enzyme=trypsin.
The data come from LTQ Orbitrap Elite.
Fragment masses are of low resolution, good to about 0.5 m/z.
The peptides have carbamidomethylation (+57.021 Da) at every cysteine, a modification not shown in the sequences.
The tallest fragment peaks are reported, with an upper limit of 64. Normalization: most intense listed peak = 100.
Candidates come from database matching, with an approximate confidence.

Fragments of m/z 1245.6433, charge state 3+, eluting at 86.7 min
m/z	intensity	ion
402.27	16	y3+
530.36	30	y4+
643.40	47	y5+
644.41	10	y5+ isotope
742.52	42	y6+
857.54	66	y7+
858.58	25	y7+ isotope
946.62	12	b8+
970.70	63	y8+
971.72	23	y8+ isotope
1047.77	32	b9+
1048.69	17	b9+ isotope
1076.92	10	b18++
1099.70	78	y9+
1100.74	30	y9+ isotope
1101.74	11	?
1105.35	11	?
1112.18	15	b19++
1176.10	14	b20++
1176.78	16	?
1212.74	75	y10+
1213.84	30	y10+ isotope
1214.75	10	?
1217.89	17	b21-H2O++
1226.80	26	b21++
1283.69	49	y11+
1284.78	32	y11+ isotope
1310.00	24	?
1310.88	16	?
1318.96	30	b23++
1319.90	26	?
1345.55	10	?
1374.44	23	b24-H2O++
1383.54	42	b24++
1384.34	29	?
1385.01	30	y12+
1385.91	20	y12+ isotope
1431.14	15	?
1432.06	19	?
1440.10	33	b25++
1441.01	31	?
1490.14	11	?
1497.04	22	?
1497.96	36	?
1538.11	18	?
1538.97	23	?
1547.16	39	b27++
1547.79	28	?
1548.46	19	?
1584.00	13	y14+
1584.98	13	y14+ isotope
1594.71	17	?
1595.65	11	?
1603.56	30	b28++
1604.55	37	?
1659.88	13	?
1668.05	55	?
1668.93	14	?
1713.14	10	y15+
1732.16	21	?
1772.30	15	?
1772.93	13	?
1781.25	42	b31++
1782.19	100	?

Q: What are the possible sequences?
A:
1) RPVFAFVETPYSEEEQLEAQTALELDVLQQVR: 0.90

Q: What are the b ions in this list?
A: b8, b9, b18, b19, b20, b21, b23, b24, b25, b27, b28 and b31.

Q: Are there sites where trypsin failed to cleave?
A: Missed sites: 0.

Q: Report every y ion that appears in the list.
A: y3, y4, y5, y6, y7, y8, y9, y10, y11, y12, y14 and y15.